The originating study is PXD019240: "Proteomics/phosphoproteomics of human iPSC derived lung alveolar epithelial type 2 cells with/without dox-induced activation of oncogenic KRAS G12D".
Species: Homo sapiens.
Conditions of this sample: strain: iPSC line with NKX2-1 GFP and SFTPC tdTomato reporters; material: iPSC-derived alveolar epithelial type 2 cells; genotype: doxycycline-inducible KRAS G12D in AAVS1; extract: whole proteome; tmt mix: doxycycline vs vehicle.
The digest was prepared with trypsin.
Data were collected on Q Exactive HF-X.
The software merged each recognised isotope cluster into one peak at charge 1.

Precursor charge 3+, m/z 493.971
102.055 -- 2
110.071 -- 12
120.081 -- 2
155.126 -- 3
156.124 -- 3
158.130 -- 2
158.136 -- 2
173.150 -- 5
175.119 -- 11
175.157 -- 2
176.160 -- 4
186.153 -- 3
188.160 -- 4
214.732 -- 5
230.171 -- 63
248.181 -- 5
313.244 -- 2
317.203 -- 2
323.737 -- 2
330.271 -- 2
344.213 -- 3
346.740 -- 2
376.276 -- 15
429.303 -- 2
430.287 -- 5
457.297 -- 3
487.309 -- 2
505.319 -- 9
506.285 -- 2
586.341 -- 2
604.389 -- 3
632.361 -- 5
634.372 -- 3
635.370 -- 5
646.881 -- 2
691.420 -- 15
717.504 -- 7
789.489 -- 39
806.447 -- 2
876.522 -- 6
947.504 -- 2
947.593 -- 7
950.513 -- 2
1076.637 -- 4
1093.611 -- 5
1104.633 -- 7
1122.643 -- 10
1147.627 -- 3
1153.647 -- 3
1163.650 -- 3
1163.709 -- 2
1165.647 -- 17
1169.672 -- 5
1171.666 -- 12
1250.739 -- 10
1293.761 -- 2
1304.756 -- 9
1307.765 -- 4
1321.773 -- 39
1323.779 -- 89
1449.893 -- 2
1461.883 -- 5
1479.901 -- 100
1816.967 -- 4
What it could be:
1) (tmt)-SK(tmt)DSVEK(tmt): 0.99
Modifications: a TMT 6/10/11-plex tag on the N-terminus, a TMT 6/10/11-plex tag on K2 and a TMT 6/10/11-plex tag on K7; Elemental formula: C56[13C]12H117N12[15N]3O20; Cleavages seen: 6 of 6; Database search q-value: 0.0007; Residues the ladder does not order: none
Labelled peaks: y1 at 376.276; y2 at 505.319; y3 at 604.389; y4 at 691.420; y5 at 806.447; y6 at 1163.709; b1 at 317.203; b3 at 789.489; b4 at 876.522; b6 at 1104.633; y2-H2O at 487.309; a6 at 1076.637; parent at 1479.901; imm. E at 102.055; intact tag at 230.171